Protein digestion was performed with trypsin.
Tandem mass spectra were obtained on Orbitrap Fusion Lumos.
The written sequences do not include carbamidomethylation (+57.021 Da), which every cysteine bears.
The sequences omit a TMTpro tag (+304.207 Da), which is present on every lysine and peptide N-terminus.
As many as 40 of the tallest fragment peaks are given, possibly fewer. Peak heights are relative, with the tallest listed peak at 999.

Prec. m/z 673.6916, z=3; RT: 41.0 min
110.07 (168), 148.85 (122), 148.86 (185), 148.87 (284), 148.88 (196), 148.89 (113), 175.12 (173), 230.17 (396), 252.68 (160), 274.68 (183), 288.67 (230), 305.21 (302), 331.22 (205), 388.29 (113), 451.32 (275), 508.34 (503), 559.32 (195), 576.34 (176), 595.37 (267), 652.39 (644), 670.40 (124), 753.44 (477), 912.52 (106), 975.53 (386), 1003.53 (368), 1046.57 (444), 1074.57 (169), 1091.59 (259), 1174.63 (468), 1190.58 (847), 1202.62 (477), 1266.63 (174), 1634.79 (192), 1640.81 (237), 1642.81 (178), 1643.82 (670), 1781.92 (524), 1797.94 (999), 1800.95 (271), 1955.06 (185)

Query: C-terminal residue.
Lysine, written K.

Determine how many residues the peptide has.
13 residues long.

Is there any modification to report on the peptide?
Yes - oxidation on M4.

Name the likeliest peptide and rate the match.
RDLM[+15.9949]ACAQTGSGK (prob. 0.99)

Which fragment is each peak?
288.67 (b2++) | 305.21 (whole tag) | 451.32 (y1) | 508.34 (y2) | 559.32 (b2-NH3) | 576.34 (b2) | 595.37 (y3) | 652.39 (y4) | 753.44 (y5) | 1003.53 (b6-CH4SO) | 1074.57 (b7-CH4SO) | 1202.62 (b8-CH4SO) | 1266.63 (b8)

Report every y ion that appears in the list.
y1, y2, y3, y4 and y5.